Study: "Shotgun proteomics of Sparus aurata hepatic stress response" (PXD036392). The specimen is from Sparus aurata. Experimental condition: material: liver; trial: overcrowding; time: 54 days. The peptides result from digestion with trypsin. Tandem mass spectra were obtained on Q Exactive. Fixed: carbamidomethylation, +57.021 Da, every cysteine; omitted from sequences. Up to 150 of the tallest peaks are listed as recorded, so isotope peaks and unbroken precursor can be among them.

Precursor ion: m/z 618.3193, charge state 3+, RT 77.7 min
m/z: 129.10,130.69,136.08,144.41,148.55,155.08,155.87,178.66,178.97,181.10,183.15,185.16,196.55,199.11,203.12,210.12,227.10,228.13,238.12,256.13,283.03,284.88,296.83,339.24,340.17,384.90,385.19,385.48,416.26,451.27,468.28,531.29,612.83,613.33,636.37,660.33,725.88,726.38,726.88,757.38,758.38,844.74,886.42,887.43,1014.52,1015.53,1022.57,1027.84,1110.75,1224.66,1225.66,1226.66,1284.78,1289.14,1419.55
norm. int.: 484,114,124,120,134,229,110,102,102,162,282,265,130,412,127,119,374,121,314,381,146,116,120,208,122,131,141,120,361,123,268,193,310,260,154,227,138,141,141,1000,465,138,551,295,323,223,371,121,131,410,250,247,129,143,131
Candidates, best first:
1. GPTFPEPLKEPEDLQR	99%
Formula: C83H129N21O27
Precursor error: -0.3 ppm
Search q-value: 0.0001
Source protein: Uroporphyrinogen decarboxylase (UROD, A0A671WWX7)
Protein positions: 120-135
Species: Sparus aurata
Annotated peaks:
- y6, 757.38
- y7, 886.42
- y6 iso1, 758.38
- internal PT, 199.11
- y10, 1224.66
- b3, 256.13
- internal PE, 227.10
- y3, 416.26
- y8, 1014.52
- b3-18, 238.12
- y10^2, 612.83
- y7 iso1, 887.43
- internal EPLK, 468.28
- y10^2 iso1, 613.33
- y10 iso1, 1225.66
- y10 iso2, 1226.66
- b2, 155.08
- y5, 660.33
- y8 iso1, 1015.53
- internal PLK, 339.24
- y4, 531.29
- internal PT-18, 181.10
- y12^2 iso2, 726.88
- y12^2 iso1, 726.38
- b4-18, 385.19
- y12^2, 725.88
- a3, 228.13